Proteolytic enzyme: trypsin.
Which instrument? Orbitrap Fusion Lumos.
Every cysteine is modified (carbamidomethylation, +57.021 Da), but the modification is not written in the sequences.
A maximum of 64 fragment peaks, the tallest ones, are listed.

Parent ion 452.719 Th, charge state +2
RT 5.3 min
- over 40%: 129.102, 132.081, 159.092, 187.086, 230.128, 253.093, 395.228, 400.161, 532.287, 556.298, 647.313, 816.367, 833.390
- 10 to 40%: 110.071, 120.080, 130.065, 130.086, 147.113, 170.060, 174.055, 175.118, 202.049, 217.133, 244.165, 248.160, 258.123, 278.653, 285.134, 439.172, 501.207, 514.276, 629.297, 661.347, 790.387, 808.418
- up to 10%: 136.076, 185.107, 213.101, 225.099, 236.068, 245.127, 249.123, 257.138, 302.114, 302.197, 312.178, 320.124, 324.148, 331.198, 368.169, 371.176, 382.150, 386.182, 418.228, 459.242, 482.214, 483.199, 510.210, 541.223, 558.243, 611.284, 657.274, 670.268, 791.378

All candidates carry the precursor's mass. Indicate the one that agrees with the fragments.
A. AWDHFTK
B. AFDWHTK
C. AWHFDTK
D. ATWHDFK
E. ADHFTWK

(A)
Ion matches (b and y): 9 for A, 4 for B, 6 for C, 2 for D and 2 for E.

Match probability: 99%
Assigned peaks:
| m/z | ion |
|---|---|
| 147.113 | y1 |
| 248.160 | y2 |
| 395.228 | y3 |
| 532.287 | y4 |
| 647.313 | y5 |
| 833.390 | y6 |
| 258.123 | b2 |
| 510.210 | b4 |
| 657.274 | b5 |
| 129.102 | y1-H2O |
| 130.086 | y1-NH3 |
| 514.276 | y4-H2O |
| 629.297 | y5-H2O |
| 816.367 | y6-NH3 |
| 230.128 | a2 |
| 482.214 | a4 |
| 225.099 | internal DH-CO |
| 249.123 | internal FT |
| 253.093 | internal DH |
| 257.138 | internal HF-CO |
| 285.134 | internal HF |
| 302.114 | internal WD |
| 368.169 | internal HFT-H2O |
| 386.182 | internal HFT |
| 400.161 | internal DHF |
| 439.172 | internal WDH |
| 501.207 | internal DHFT |
| 110.071 | imm H |
| 120.080 | imm F |
| 159.092 | imm W |